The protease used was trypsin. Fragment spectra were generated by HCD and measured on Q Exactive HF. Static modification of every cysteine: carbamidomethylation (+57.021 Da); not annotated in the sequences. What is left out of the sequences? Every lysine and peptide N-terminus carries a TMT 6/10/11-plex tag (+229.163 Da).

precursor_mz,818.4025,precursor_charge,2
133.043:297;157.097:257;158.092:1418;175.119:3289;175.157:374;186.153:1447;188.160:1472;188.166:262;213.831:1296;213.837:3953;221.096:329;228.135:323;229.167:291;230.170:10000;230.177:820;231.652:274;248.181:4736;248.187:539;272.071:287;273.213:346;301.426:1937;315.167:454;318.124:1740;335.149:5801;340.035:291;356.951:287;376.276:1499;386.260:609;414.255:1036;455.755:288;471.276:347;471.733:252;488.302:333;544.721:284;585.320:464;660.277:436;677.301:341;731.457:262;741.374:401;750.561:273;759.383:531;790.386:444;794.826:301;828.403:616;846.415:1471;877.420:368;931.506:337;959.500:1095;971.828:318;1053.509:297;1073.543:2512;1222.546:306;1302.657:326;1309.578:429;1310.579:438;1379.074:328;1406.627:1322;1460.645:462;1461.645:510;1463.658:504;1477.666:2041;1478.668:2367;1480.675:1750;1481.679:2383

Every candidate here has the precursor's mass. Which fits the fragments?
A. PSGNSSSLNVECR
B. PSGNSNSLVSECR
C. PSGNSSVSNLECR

A, that is, PSGNSSSLNVECR.

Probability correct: 99%
Assigned peaks: 133.043 = imm(C(cam)), 158.092 = y1-NH3, 175.119 = y1, 230.170 = intact tag, 315.167 = internal SLN, 318.124 = y2-NH3, 335.149 = y2, 386.260 = a2, 414.255 = b2, 471.276 = b3, 585.320 = b4, 660.277 = y5-NH3, 677.301 = y5, 741.374 = b6-H2O, 759.383 = b6, 790.386 = y6, 828.403 = b7-H2O, 846.415 = b7, 877.420 = y7, 931.506 = a8, 959.500 = b8, 1073.543 = b9, 1222.546 = y11, 1309.578 = y12, 1310.579 = y12 M+1